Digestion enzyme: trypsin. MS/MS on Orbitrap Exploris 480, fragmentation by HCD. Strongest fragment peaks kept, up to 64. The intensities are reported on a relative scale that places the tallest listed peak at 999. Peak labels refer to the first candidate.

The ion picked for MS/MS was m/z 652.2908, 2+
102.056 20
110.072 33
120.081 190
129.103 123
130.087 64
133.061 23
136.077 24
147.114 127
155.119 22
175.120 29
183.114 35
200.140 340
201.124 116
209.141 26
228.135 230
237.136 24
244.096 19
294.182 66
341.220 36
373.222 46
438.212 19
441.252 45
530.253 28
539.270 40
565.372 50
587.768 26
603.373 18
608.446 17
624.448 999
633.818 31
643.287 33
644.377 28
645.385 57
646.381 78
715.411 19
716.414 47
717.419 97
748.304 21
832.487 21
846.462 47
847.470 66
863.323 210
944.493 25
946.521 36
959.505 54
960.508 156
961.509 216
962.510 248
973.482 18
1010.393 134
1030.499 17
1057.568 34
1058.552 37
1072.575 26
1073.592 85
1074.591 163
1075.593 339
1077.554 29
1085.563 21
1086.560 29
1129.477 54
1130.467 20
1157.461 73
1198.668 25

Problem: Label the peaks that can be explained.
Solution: 102.056 a1, 120.081 immonium F, 129.103 y1-18, 130.087 y1-17, 147.114 y1, 294.182 y2, 441.252 y3, 530.253 y8^2+, 587.768 y9^2+, 643.287 prec-18^2+, 748.304 b6, 863.323 b7, 1010.393 b8, 1157.461 b9

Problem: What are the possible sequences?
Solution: EDRMSEDFFK
Assignment confidence: high, 99%

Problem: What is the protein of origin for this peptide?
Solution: protein acetyllysine N-acetyltransferase (SAMN02745219_02950, A0A1M6KR03, Desulfofundulus thermosubterraneus), residues 127 to 136.

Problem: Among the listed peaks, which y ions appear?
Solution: y1, y2, y3, y8 and y9.

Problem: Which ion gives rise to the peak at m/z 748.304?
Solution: It is b6 at m/z 748.304: the first 6 residues (EDRMSE), charge 1+.

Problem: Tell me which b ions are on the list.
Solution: b6, b7, b8 and b9.